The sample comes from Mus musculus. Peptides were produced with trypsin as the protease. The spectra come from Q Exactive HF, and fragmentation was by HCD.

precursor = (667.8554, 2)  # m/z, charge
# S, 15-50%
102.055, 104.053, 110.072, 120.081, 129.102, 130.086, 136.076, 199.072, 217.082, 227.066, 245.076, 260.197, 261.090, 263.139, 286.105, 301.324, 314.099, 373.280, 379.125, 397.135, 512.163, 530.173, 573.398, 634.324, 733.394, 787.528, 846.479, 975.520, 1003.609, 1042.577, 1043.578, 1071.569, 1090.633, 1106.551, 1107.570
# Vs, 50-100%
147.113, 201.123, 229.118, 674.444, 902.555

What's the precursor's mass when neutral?
It is 1333.696 Da, since (m/z − 1.00728) × 2 gives that value.

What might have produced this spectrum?
1. EDSTDITSILLK (confidence 99%)

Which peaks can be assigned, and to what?
y1 at 147.113 | y2 at 260.197 | y3 at 373.280 | y5 at 573.398 | y6 at 674.444 | y7 at 787.528 | y8 at 902.555 | y9 at 1003.609 | y10 at 1090.633 | b2 at 245.076 | y1-H2O at 129.102 | y1-NH3 at 130.086 | b2-H2O at 227.066 | b3-H2O at 314.099 | b5-H2O at 530.173 | a1 at 102.055 | a2 at 217.082 | internal-SI at 201.123
Likely interfering peptide: VEMEIVNMLEK/2 at m/z 667.84, with b2 at 229.118 | y5 at 634.324 | y6 at 733.394 | y7 at 846.479 | y8 at 975.520 | y9 at 1106.551